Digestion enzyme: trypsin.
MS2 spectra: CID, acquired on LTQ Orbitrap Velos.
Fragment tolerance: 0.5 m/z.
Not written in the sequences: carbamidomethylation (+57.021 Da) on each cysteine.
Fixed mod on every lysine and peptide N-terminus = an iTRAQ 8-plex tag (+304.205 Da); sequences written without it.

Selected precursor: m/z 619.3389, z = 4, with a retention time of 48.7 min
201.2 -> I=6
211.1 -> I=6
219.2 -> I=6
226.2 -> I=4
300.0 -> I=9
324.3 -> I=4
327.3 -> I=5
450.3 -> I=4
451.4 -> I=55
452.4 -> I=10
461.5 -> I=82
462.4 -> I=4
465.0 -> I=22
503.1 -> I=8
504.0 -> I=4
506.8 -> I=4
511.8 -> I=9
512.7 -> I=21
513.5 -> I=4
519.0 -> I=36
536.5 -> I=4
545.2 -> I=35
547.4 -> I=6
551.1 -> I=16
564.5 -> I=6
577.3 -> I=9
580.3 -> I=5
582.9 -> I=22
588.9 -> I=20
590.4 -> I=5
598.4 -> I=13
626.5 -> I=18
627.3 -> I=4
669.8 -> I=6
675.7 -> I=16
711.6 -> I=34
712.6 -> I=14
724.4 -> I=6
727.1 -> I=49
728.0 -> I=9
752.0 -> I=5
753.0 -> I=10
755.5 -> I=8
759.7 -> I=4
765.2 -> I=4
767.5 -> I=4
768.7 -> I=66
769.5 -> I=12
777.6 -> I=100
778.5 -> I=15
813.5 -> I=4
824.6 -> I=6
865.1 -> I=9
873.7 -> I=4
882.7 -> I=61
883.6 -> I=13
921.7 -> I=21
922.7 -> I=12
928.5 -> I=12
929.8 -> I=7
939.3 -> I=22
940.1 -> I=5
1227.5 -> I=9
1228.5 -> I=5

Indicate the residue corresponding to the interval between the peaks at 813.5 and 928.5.
The observed gap, 115.0, agrees with the residue mass of aspartate (D), 115.0.

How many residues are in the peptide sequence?
16 residues in total.

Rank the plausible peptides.
LEHEDPSDPQTPLIFK
Confidence: confident, 99%

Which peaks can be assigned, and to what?
b11^2+ at 777.6, y5^2+ at 461.5, b11-H2O^2+ at 768.7, b13^2+ at 882.7, y1 at 451.4, b10^2+ at 727.1, y3 at 711.6, b14^2+ at 939.3, b5^2+ at 465.0, y5 at 921.7, y3 isotope at 712.6, y2 at 598.4, b5 at 928.5, y5 isotope at 922.7, y1 isotope at 452.4, y2^2+ at 300.0, b8 at 1227.5, y6^2+ at 511.8, y4 at 824.6, b2 at 547.4, b8 isotope at 1228.5, y2-H2O at 580.3, b4 at 813.5, y1^2+ at 226.2

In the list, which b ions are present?
b2, b4, b5, b8, b10, b11, b13 and b14.